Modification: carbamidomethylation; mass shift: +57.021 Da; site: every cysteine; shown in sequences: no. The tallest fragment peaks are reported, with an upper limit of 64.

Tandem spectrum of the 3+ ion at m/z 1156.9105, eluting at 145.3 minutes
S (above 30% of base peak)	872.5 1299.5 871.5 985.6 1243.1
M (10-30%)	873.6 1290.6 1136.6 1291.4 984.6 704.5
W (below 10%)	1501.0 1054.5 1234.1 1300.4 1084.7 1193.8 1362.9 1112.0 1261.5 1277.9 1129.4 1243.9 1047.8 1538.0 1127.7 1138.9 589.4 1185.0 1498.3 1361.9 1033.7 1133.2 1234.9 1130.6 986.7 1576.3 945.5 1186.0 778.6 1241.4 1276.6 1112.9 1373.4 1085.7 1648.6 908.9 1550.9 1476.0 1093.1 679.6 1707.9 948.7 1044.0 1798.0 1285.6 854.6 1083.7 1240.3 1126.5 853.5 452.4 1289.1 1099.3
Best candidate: KLNIPIVGIVDTNCDPDEIDYVIPAN[Deamidated]DDAIR (tentative, 45%) / KLNIPIVGIVDTN[Deamidated]CDPDEIDYVIPANDDAIR (doubtful, 30%) / something unlisted (doubtful, 25%)
The fragments leave the site open.
Measured neutral mass: 3467.710 Da
Labelled peaks, assuming the first: {"y5": 589.4, "y6": 704.5, "y8": 872.5, "y9": 985.6, "y10": 1084.7, "y12": 1362.9, "y13": 1476.0, "y27++": 1501.0, "b6": 679.6, "b7": 778.6, "b9": 948.7, "b10": 1047.8, "b14": 1538.0, "b19++": 1054.5, "b22++": 1243.1, "b23++": 1299.5, "b27++": 1498.3, "y8-H2O": 854.6, "b4-NH3": 452.4, "b23-H2O++": 1290.6, "b22-H2O++ or b22-NH3++": 1234.1, "y8 iso1": 873.6, "y9 iso1": 986.7, "y10 iso1": 1085.7}

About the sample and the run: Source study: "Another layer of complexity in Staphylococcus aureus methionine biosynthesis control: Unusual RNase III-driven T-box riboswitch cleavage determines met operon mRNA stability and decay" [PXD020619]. The sample under study is from Staphylococcus aureus subsp. aureus str. Newman. Experimental condition: strain: Newman; material: cells; medium: chemically defined medium without methionine; treatment: methionine addition after methionine deprivation; dose: 10 mM methionine; time: 60 min after methionine addition; method: Orbitrap Elite, label-free. enzyme=trypsin. Fragmentation was carried out by CID. Expect fragment mass errors of up to 0.5 m/z.